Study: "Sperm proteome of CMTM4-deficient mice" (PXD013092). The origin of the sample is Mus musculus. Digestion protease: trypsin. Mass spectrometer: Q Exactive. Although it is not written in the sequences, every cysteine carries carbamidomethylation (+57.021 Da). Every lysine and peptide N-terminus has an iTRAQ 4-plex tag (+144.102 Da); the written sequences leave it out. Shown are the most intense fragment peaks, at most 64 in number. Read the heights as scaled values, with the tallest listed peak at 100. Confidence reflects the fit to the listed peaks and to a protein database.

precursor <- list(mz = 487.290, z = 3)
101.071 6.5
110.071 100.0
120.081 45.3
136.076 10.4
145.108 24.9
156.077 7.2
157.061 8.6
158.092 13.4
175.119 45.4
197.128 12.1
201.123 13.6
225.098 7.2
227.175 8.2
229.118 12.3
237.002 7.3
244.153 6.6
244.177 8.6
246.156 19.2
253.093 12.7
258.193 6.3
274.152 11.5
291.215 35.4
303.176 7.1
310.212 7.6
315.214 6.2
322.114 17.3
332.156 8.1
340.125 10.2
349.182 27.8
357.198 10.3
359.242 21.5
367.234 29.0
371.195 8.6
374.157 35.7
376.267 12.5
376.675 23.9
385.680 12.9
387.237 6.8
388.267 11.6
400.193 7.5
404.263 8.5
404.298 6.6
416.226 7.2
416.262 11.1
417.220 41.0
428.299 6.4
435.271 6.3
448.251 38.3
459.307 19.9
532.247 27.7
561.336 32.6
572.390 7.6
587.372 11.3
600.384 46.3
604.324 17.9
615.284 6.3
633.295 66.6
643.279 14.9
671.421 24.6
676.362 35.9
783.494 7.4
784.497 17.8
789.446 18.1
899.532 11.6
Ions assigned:
mz,ion
101.071,imm(Q)
145.108,intact tag
158.092,y1-NH3
175.119,y1
246.156,b1
332.156,y3-NH3
349.182,y3
359.242,b2
448.251,y4
459.307,a3
561.336,y5
572.390,a4
600.384,b4
671.421,b5
676.362,y6
784.497,b6
789.446,y7
899.532,b7
Peptide matches:
1) TLQLALDLVSSR (0.99)
Formula: C61[13C]3H114N17[15N]O20 | Calculated monoisotopic mass: 1458.8528 Da | Share of listed intensity explained: 36% | Protein's organism: Mus musculus | Neutral mass: 1458.848 Da | Residues the ladder does not order: Q3-L4